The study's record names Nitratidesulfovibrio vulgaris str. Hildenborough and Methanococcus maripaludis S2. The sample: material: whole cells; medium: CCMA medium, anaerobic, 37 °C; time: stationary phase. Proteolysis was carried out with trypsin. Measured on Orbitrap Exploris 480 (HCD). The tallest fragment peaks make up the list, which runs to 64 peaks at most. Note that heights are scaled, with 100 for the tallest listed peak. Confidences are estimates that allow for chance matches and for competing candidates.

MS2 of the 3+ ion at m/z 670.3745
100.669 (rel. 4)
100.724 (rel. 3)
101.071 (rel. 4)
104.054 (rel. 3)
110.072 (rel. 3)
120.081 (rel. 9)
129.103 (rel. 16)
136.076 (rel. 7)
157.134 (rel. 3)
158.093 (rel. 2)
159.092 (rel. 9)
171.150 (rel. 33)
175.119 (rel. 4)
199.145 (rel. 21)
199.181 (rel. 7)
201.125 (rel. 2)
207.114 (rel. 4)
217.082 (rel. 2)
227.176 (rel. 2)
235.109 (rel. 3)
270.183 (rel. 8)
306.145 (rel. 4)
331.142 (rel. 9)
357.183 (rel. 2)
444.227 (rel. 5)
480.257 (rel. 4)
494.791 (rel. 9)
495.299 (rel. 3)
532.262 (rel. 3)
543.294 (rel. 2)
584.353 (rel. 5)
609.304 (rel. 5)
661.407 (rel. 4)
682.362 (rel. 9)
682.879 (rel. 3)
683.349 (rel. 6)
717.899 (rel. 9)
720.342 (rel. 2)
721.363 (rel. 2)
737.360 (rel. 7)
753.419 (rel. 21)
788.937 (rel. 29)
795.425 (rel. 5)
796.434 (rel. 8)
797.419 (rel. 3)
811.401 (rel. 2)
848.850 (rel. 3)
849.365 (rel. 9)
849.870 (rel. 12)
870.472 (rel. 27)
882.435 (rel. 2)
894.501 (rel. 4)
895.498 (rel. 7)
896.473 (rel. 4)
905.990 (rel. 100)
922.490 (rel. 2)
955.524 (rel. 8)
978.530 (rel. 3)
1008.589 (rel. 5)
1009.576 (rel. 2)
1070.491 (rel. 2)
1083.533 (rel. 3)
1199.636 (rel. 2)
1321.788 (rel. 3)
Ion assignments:
m/z 175.119: y1
m/z 584.353: y6
m/z 494.791: y9^2
m/z 717.899: y13^2
m/z 753.419: y14^2
m/z 788.937: y15^2
m/z 870.472: y16^2
m/z 905.990: y17^2
m/z 955.524: y18^2
m/z 199.145: b2
m/z 270.183: b3
m/z 158.093: y1-17
m/z 543.294: y10-18^2
m/z 171.150: a2
m/z 207.114: int. AY-28
m/z 235.109: int. AY
m/z 306.145: int. AYA
m/z 120.081: imm F
m/z 136.076: imm Y
Assignment: VVAYAAAFLDRTFPLAGAR (high, 99%)
Theoretical neutral mass: 2008.0894 Da
Precursor mass error: +6.1 ppm
Intensity explained: 60%
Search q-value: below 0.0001
Source protein: Malate synthase G (glcB, Q72E78)
Position in protein: 168-186
Another precursor seems to contribute: SGWLVIGSLDYK (2+), giving b3 331.142, b4 444.227, y7 795.425, y8 894.501